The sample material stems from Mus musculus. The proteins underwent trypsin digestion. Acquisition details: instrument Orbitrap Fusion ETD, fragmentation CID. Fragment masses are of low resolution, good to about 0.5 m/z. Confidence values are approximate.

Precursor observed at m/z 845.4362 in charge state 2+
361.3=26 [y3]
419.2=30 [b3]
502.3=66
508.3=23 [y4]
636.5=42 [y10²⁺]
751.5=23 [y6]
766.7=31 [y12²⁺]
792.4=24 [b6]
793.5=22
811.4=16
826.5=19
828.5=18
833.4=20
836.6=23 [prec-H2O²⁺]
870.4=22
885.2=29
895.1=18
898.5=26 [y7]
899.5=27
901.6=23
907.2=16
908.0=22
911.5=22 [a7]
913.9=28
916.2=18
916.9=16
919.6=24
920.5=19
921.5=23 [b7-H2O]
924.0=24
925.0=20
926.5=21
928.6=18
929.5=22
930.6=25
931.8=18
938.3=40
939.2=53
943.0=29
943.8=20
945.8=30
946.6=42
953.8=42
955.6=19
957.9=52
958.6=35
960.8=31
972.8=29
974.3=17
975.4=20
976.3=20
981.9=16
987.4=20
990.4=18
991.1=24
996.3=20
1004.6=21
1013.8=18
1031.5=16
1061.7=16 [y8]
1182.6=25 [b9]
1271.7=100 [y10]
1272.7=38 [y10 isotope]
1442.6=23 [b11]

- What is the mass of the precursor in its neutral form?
  1688.858 Da, from (m/z − 1.00728) × 2.

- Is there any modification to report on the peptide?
  Yes, namely carbamylation on the N-terminus.

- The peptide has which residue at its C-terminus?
  K, that is, lysine.

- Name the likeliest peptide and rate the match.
  [Carbamyl]-DFLPLYFGWFLTK (85%); or other (15%)

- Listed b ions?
  b3, b6, b9 and b11.

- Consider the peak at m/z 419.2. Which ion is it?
  m/z 419.2 = b3; the first 3 residues (DFL), charge 1+.

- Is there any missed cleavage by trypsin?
  No site was missed.